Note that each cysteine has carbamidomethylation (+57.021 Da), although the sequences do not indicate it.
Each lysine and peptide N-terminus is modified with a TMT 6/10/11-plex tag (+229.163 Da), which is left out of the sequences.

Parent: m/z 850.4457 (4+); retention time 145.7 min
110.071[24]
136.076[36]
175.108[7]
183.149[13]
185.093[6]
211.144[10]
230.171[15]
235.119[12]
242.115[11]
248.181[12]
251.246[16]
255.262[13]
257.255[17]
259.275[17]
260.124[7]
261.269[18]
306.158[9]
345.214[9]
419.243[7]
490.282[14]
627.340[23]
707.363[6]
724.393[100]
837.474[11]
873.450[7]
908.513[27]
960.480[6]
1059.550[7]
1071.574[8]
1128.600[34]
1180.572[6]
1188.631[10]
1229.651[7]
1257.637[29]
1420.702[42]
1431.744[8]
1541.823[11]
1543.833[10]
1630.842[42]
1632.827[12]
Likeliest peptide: TTGIVLDSGDGVSHTVPIYEGYALPHAIMR - high, 90%
Calculated monoisotopic mass: 3397.7543 Da
Precursor error: -0.2 ppm
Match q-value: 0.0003
Neutral mass: 3397.754 Da
Order not shown by the fragments: T1-D10, G11-S13, H14-V16, P17-I18, M29-R30
Fragment matches:
| m/z | ion |
|---|---|
| 110.071 | imm(H) |
| 136.076 | imm(Y) |
| 183.149 | PI-CO internal |
| 211.144 | PI internal |
| 230.171 | cleaved tag |
| 235.119 | PH internal |
| 306.158 | y2+ |
| 419.243 | y3+ |
| 490.282 | y4+ |
| 627.340 | y5+ |
| 707.363 | y6-NH3+ |
| 724.393 | y6+ |
| 837.474 | y7+ |
| 908.513 | y8+ |
| 1071.574 | y9+ |
| 1128.600 | y10+ |
| 1188.631 | b10+ |
| 1257.637 | y11+ |
| 1420.702 | y12+ |
| 1431.744 | b13+ |
| 1630.842 | y14+ |

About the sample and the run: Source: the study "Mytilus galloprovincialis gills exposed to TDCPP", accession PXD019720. In terms of species, the sample is from Mytilus galloprovincialis. Conditions of this sample: run type: fraction series; material: gills; mixed conditions: control, solvent control (acetone) and TDCPP 10 µg/L at 7 and 28 days; extract: high pH reversed-phase peptide fraction; fraction: fraction 6. The sample was digested using trypsin. Instrument used: LTQ Orbitrap Elite.